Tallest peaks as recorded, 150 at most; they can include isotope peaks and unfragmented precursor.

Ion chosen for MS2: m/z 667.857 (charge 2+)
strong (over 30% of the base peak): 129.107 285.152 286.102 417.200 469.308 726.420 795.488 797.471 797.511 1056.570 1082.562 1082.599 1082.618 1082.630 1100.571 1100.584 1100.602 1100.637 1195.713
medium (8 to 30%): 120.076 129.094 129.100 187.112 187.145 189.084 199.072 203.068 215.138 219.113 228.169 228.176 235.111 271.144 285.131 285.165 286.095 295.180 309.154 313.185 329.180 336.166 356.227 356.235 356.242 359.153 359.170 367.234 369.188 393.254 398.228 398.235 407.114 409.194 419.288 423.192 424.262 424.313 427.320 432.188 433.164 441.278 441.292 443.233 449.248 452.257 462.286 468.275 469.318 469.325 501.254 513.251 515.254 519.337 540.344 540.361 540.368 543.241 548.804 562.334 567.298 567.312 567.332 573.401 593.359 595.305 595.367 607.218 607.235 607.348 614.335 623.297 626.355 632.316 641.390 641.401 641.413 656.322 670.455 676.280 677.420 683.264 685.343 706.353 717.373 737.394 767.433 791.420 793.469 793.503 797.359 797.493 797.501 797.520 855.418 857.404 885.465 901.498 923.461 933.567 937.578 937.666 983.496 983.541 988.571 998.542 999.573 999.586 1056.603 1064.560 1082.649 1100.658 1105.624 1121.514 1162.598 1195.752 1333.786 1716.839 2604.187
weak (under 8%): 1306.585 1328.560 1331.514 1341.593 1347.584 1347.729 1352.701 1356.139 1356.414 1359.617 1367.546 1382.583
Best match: VKQIATGVSDTIC
Posterior probability: 99%
Chemical formula: C56H99N15O20S
Backbone bonds with an ion: 9 of 12
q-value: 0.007
Protein match: Tumor necrosis factor receptor superfamily member 5 (CD40, P25942)
Order not shown by the fragments: V1-K2, G7-V8, S9-D10
Assignments:
235.111  y_2
336.166  y_3
228.169  b_2
356.227  b_3
469.318  b_4
540.344  b_5
641.401  b_6
797.493  b_8
999.573  b_10
1100.602  b_11
607.348  b_12^2
433.164  y_4-H2O
676.280  y_7-H2O
1082.599  b_11-H2O
1195.713  b_12-H2O

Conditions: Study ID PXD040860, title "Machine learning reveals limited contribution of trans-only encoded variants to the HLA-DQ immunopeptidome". Material from Homo sapiens was analysed. Sample conditions: run type: fraction series; strain: IHW09063; material: HLA-homozygous B lymphoblastoid cells; medium: RPMI with 15% fetal bovine serum and sodium pyruvate; extract: HLA-DQ-bound peptides (SPVL3 antibody affinity eluate); fraction: RP-HPLC fraction 19. Digestion enzyme: none used. Spectrometer: TripleTOF 5600.